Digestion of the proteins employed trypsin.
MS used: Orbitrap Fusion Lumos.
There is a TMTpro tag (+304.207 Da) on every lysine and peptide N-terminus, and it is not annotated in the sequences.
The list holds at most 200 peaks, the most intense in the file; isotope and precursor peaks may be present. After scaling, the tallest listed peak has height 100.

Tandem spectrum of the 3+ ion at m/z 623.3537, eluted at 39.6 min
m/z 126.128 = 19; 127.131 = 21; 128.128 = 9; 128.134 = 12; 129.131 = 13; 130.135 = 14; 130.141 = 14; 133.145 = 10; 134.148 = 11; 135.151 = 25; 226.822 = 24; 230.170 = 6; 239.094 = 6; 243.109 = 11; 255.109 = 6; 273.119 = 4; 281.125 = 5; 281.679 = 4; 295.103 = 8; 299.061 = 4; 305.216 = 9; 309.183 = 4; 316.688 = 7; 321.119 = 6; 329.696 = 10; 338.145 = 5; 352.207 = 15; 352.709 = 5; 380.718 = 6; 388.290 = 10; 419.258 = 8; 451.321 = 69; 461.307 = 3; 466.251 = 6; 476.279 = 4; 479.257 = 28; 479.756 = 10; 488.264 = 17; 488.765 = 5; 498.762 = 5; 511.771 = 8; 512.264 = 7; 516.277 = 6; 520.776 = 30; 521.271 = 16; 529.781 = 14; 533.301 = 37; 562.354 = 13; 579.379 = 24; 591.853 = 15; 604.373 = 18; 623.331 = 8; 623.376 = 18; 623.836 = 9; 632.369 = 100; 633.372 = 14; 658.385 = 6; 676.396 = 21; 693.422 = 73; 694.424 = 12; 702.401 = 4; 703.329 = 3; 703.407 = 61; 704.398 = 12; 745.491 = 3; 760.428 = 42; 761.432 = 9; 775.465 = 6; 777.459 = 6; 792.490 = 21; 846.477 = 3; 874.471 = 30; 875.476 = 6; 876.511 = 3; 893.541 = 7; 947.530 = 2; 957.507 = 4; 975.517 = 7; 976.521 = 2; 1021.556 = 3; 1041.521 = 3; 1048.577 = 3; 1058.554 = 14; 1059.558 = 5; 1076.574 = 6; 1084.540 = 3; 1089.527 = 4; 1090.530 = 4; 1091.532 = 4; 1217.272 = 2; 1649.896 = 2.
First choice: NGGVAGNTTVNQK (0.99)
PTMs: only the fixed ones; Chemical formula: C66[13C]14H136N20[15N]4O26; Mass error: -0.9 ppm; Explained intensity: 68%; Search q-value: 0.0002
Peak annotations:
451.32	y1+
579.38	y2+
693.42	y3+
792.49	y4+
893.54	y5+
419.26	b1+
476.28	b2+
533.30	b3+
632.37	b4+
703.41	b5+
760.43	b6+
874.47	b7+
975.52	b8+
1076.57	b9+
562.35	y2-NH3+
281.68	y2-NH3++
676.40	y3-NH3+
775.47	y4-NH3+
876.51	y5-NH3+
516.28	b3-NH3+
957.51	b8-H2O+
1058.55	b9-H2O+
604.37	a4+
846.48	a7+
947.53	a8+
1048.58	a9+
243.11	NQ internal
255.11	GNT-H2O internal
273.12	GNT internal
305.22	tag ion
126.13	tag reporter
127.13	tag reporter
128.13	tag reporter
128.13	tag reporter
129.13	tag reporter
130.14	tag reporter
130.14	tag reporter
133.15	tag reporter
134.15	tag reporter
135.15	tag reporter
633.37	b4+ M+1
694.42	y3+ M+1
761.43	b6+ M+1
875.48	b7+ M+1
976.52	b8+ M+1
1059.56	b9-H2O+ M+1